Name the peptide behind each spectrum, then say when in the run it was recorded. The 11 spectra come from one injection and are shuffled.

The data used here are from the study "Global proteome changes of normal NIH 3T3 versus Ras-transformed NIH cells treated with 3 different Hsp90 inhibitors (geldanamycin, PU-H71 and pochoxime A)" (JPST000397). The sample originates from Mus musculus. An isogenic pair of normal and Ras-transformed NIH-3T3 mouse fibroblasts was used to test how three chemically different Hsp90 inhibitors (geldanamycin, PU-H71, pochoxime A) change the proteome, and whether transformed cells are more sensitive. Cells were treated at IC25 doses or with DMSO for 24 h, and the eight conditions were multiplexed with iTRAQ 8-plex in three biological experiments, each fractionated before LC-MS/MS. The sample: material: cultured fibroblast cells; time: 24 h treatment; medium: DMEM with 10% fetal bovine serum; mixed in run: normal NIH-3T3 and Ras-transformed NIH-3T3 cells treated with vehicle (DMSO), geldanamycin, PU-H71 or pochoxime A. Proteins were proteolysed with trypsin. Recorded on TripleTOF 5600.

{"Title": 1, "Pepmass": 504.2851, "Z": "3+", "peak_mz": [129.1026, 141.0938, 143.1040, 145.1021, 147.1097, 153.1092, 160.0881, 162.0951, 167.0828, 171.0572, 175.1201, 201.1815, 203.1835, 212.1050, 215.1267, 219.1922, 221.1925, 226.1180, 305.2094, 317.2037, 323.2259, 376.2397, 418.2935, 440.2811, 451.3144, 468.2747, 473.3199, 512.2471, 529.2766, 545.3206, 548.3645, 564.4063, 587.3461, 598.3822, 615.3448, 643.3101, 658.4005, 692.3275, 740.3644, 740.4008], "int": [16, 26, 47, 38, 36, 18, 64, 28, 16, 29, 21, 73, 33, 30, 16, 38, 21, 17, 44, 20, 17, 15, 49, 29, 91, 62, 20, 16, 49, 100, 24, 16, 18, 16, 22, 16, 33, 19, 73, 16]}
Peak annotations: 451.3144 y1+ +K(itraq8), 598.3822 y2+ +F, 468.2747 b1+ +(itraq8)-Y, 615.3448 b2+ +F, 440.2811 a1+, 587.3461 a2+
Candidate sequences:
1) (itraq8)-YFSPNFK(itraq8), strong
RT: 30.6 min

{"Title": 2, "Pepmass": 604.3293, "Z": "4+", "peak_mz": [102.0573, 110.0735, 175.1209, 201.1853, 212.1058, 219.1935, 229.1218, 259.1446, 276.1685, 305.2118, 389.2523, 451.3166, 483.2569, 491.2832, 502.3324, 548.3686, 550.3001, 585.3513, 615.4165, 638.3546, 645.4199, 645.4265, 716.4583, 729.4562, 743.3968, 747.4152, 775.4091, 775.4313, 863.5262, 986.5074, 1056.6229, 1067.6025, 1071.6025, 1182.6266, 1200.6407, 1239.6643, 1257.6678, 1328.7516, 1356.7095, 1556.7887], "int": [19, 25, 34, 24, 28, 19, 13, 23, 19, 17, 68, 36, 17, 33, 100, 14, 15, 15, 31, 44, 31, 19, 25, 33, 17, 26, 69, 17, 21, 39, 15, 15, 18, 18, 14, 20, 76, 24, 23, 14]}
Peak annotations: 175.1209 y1+ +R, 276.1685 y2+ +T, 389.2523 y3+ +L, 502.3324 y4+ +L, 615.4165 y5+ +L, 729.4562 y6+ +N, 491.2832 b1+ +(itraq8)-W, 638.3546 b2+ +F, 775.4091 b3+ +H, 986.5074 b5+ +PN, 550.3001 b6++ +I, 1200.6407 b7+ +T, 1257.6678 b8+ +G, 1356.7095 b9+ +V, 743.3968 b10++ +E, 1556.7887 b11+ +A, 259.1446 y2-NH3+, 1182.6266 b7-H2O+, 1239.6643 b8-H2O+, 747.4152 a3+, 483.2569 internal PNITG, 110.0735 imm H, 305.2118 cleaved tag
Candidate sequences:
1) (itraq8)-WFHPNITGVEAENLLLTR, very strong
RT: 46.3 min

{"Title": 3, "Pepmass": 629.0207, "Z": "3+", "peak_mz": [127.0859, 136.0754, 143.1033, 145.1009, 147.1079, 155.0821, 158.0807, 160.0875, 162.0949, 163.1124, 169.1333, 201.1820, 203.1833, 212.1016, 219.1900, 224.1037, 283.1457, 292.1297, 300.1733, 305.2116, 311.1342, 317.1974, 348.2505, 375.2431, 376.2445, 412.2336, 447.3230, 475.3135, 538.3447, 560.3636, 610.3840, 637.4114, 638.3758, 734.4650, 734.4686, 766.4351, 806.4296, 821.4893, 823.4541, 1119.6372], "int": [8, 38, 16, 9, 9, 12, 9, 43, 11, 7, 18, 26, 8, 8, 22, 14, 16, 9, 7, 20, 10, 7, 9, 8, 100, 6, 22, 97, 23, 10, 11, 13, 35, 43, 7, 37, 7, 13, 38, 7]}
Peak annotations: 538.3447 y2+ +K(itraq8)S, 637.4114 y3+ +V, 734.4686 y4+ +P, 821.4893 y5+ +S, 1119.6372 y9+, 376.2445 b1+ +(itraq8)-A, 475.3135 b2+ +V, 638.3758 b3+ +Y, 766.4351 b4+ +Q, 823.4541 b5+ +G, 806.4296 b5-NH3+, 348.2505 a1+, 447.3230 a2+, 610.3840 a3+, 212.1016 internal GPG, 136.0754 imm Y, 305.2116 cleaved tag
Candidate sequences:
1) (itraq8)-AVYQGPGSSPVK(itraq8)S, very strong
RT: 19.4 min

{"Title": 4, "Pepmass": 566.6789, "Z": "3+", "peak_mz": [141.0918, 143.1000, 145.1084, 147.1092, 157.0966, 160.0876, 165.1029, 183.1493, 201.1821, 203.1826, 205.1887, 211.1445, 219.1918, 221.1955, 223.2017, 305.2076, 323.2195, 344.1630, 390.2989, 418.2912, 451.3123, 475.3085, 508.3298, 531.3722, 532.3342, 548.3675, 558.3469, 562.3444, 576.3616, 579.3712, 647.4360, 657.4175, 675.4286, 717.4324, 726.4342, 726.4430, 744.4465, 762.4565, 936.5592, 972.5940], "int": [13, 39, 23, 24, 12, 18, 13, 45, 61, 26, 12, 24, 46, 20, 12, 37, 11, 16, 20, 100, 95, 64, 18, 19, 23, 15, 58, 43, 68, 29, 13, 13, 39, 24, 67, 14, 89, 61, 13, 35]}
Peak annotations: 451.3123 y1+ +K(itraq8), 579.3712 y2+ +Q, 726.4430 y3+ +F, 936.5592 y5+ +PL, 418.2912 b1+ +(itraq8)-I, 475.3085 b2+ +G, 576.3616 b3+ +T, 675.4286 b4+ +V, 762.4565 b5+ +S, 972.5940 b7+ +PL, 562.3444 y2-NH3+, 558.3469 b3-H2O+, 657.4175 b4-H2O+, 744.4465 b5-H2O+, 390.2989 a1+, 548.3675 a3+, 647.4360 a4+, 305.2076 cleaved tag
Candidate sequences:
1) (itraq8)-IGTVSPLFQK(itraq8), very strong
RT: 36.6 min

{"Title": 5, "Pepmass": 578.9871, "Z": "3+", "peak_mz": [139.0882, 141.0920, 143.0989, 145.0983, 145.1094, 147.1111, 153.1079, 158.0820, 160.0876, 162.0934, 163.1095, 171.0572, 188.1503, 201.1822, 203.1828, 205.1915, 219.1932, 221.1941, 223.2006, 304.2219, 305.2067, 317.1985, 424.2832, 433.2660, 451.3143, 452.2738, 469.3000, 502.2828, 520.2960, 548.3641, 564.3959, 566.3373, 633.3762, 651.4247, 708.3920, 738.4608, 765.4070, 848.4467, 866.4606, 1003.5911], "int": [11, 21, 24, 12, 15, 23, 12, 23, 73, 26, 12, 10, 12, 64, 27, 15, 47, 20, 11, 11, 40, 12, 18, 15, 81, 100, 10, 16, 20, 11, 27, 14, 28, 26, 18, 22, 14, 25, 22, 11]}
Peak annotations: 451.3143 y1+ +K(itraq8), 564.3959 y2+ +L, 651.4247 y3+ +S, 738.4608 y4+ +S, 452.2738 b1+ +(itraq8)-F, 708.3920 b3+ +QQ, 765.4070 b4+ +G, 866.4606 b5+ +T, 848.4467 b5-H2O+, 424.2832 a1+
Candidate sequences:
1) (itraq8)-FQQGTMSSLK(itraq8), very strong
RT: 26.6 min

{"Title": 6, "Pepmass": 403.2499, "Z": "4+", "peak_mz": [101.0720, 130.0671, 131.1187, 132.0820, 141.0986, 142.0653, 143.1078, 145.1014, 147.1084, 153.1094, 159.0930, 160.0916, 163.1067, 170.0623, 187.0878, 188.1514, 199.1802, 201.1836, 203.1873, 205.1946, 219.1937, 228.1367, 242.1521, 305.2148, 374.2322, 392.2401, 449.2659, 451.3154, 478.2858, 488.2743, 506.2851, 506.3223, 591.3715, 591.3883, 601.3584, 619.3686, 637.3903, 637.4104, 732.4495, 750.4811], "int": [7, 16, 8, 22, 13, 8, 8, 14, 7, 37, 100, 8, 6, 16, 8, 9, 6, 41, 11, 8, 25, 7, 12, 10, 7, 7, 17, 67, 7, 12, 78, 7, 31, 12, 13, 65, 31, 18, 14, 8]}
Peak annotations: 451.3154 y1+ +K(itraq8), 637.3903 y2+ +W, 750.4811 y3+ +L, 392.2401 b1+ +(itraq8)-S, 449.2659 b2+ +G, 506.2851 b3+ +G, 619.3686 b4+ +L, 732.4495 b5+ +L, 488.2743 b3-H2O+, 601.3584 b4-H2O+, 478.2858 a3+, 591.3715 a4+, 159.0930 imm W
Candidate sequences:
1) (itraq8)-SGGLLQLWK(itraq8), very strong
RT: 41.5 min

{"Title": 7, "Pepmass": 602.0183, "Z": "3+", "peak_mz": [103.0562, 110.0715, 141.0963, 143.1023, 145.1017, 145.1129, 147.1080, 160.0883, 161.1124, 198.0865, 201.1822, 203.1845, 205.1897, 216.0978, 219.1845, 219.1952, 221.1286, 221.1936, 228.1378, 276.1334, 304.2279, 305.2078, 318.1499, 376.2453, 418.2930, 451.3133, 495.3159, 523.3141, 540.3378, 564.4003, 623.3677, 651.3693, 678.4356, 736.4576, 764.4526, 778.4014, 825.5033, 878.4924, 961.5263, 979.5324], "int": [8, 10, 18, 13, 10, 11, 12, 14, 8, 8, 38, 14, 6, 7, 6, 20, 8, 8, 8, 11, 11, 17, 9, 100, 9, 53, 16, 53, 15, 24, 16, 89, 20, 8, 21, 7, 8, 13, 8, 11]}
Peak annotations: 451.3133 y1+ +K(itraq8), 564.4003 y2+ +L, 678.4356 y3+ +N, 825.5033 y4+ +F, 376.2453 b1+ +(itraq8)-A, 523.3141 b2+ +F, 651.3693 b3+ +Q, 764.4526 b4+ +I, 878.4924 b5+ +N, 979.5324 b6+ +T, 961.5263 b6-H2O+, 495.3159 a2+, 736.4576 a4+, 276.1334 internal FQ, 305.2078 cleaved tag
Candidate sequences:
1) (itraq8)-AFQINTFNLK(itraq8), very strong
RT: 38.6 min

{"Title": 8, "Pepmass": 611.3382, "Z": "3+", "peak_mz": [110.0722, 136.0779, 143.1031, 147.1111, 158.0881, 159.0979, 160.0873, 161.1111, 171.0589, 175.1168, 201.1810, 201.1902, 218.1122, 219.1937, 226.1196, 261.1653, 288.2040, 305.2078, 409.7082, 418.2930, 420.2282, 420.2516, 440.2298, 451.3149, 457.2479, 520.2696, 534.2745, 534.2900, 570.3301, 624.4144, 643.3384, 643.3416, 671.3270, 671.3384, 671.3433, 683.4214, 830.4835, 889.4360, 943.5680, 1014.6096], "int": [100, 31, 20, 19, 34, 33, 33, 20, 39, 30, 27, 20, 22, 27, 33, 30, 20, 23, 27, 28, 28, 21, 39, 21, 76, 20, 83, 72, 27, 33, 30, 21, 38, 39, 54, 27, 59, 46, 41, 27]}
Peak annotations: 175.1168 y1+ +R, 457.2479 y4+ +PQG, 570.3301 y5+ +I, 683.4214 y6+ +I, 830.4835 y7+ +F, 943.5680 y8+ +I, 1014.6096 y9+ +A, 534.2900 b2+ +(itraq8)-DN, 671.3433 b3+ +H, 409.7082 b4++ +F, 889.4360 b5+ +A, 440.2298 y4-NH3+, 643.3416 a3+, 226.1196 internal PQ, 110.0722 imm H
Candidate sequences:
1) (itraq8)-DNHFAIFIIPQGR, very strong
RT: 39.1 min

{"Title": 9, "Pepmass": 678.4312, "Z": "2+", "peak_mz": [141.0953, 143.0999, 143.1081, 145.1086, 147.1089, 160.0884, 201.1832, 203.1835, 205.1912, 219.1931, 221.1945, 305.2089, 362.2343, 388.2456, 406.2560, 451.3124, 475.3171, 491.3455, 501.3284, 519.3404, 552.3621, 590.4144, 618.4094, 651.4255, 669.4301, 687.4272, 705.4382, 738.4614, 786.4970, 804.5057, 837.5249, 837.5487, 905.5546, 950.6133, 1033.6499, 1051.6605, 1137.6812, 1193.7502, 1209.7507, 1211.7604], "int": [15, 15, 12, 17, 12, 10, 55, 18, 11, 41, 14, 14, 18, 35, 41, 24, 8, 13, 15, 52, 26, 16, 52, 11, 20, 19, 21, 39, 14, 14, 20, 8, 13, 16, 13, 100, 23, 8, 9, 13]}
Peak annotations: 451.3124 y1+ +K(itraq8), 552.3621 y2+ +T, 651.4255 y3+ +V, 738.4614 y4+ +S, 837.5249 y5+ +V, 950.6133 y6+ +L, 406.2560 b1+ +(itraq8)-T, 519.3404 b2+ +L, 618.4094 b3+ +V, 705.4382 b4+ +S, 804.5057 b5+ +V, 905.5546 b6+ +T, 501.3284 b2-H2O+, 687.4272 b4-H2O+, 786.4970 b5-H2O+, 491.3455 a2+, 590.4144 a3+, 669.4301 parent-H2O++, 305.2089 cleaved tag
Candidate sequences:
1) (itraq8)-TLVSVTK(itraq8), very strong
RT: 21.8 min

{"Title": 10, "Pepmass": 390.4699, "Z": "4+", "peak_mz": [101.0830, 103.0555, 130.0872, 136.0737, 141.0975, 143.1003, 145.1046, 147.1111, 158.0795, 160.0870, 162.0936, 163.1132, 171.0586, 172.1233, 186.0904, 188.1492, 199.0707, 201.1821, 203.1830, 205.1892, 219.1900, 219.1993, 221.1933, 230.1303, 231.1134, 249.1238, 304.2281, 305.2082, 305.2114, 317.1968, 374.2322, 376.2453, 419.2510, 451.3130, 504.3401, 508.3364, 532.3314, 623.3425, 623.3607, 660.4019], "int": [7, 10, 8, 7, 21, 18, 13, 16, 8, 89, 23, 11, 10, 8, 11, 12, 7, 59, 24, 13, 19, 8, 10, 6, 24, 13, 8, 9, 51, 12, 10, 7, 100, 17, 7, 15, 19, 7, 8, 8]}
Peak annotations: 451.3130 y1+ +K(itraq8), 508.3364 y2+ +G, 623.3607 y3+ +D, 419.2510 b1+ +(itraq8)-N, 532.3314 b2+ +L, 660.4019 b3+ +Q, 504.3401 a2+, 305.2082 cleaved tag
Candidate sequences:
1) (itraq8)-NLQFEDGK(itraq8), very strong
RT: 22.2 min

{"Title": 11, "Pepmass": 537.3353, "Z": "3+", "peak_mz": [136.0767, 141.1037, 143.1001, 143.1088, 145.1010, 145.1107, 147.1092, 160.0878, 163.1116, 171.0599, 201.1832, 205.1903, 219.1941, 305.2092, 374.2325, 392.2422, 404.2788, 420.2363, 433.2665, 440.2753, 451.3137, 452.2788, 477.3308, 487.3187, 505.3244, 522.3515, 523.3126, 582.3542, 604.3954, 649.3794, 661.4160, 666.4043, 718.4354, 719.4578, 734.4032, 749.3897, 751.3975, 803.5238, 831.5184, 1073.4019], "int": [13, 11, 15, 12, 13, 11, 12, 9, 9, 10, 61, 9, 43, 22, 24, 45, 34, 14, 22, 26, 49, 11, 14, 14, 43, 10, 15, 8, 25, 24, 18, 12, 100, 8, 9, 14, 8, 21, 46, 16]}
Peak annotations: 451.3137 y1+ +K(itraq8), 666.4043 y3+ +QS, 392.2422 b1+ +(itraq8)-S, 505.3244 b2+ +I, 604.3954 b3+ +V, 661.4160 b4+ +G, 718.4354 b5+ +G, 831.5184 b6+ +L, 649.3794 y3-NH3+, 487.3187 b2-H2O+, 477.3308 a2+, 803.5238 a6+, 305.2092 cleaved tag
Candidate sequences:
1) (itraq8)-SIVGGLLQSK(itraq8), very strong
RT: 35.4 min